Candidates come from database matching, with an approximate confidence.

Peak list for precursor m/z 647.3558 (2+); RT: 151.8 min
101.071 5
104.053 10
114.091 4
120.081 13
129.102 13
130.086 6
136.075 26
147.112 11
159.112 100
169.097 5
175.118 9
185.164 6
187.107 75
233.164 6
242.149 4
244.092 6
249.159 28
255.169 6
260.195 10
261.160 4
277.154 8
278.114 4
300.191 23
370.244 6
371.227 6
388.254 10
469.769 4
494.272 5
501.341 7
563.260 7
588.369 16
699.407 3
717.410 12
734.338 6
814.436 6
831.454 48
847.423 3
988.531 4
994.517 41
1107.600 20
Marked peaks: y1 +K (147.11), y2 +L (260.20), y3 +Q (388.25), y4 +L (501.34), y5 +S (588.37), y6 +E (717.41), y7 +N (831.45), y8 +Y (994.52), y9 +L (1107.60), b2 +SV (187.11), b3 +L (300.19), y1-18 (129.10), y1-17 (130.09), y3-18 (370.24), y3-17 (371.23), y6-18 (699.41), b2-18 (169.10), a2 (159.11), internal-LQ (242.15), internal-NE (244.09), internal-LY-28 (249.16), internal-LY (277.15), internal-YN (278.11), Q immonium (101.07), Y immonium (136.08)
Sequences that fit: {"SVLYNESLQLK": "99%"}
Calculated mass: 1292.6976 Da; Error: -0.4 ppm; Intensity explained: 84%; Backbone bonds with an ion: 9 of 10; Protein: E3 ubiquitin-protein ligase BRE1A (RNF20, Q5VTR2); Protein positions: 389-399

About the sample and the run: Sampled organism(s): Homo sapiens. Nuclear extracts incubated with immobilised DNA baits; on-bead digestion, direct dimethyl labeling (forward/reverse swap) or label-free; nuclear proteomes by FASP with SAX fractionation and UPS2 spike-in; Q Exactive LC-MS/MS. Experimental condition: strain: K562; treatment: none (nuclear proteome); extract: nuclear extract, FASP digest; method: label-free, SAX fractionation; fraction: SAX pH 11. The technique used to fragment the peptides was HCD.